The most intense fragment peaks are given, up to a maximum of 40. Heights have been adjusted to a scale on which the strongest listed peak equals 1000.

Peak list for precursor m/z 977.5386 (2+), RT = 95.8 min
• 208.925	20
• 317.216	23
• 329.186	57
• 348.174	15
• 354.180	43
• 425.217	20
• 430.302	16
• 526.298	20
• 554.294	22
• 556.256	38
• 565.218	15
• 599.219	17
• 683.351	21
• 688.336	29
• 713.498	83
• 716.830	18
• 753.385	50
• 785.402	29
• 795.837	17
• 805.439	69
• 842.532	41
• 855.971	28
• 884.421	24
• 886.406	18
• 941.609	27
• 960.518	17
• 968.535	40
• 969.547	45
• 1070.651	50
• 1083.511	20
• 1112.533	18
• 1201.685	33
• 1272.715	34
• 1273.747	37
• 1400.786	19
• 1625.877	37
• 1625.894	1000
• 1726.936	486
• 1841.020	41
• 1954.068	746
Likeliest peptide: NITPQQAMEVEGLLLGLK - very high
Precursor error: +1.1 ppm
Explained intensity: 85%
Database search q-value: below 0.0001
Neutral mass: 1953.063 Da
Order not fixed by the main ion series: N1-I2, P4-Q5, G12-L14, G16-K18
Peak assignments: 317.216 is y3 | 329.186 is b3 | 354.180 is int PQQ | 430.302 is y4 | 526.298 is a5 | 554.294 is b5 | 556.256 is int PQQAM | 713.498 is y7 | 753.385 is b7 | 842.532 is y8 | 884.421 is b8 | 941.609 is y9 | 968.535 is precursor-H2O²⁺ | 1070.651 is y10 | 1112.533 is b10 | 1201.685 is y11 | 1272.715 is y12 | 1400.786 is y13 | 1625.894 is y15 | 1726.936 is y16 | 1954.068 is precursor

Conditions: Proteins were digested with trypsin. Source instrument: timsTOF Pro.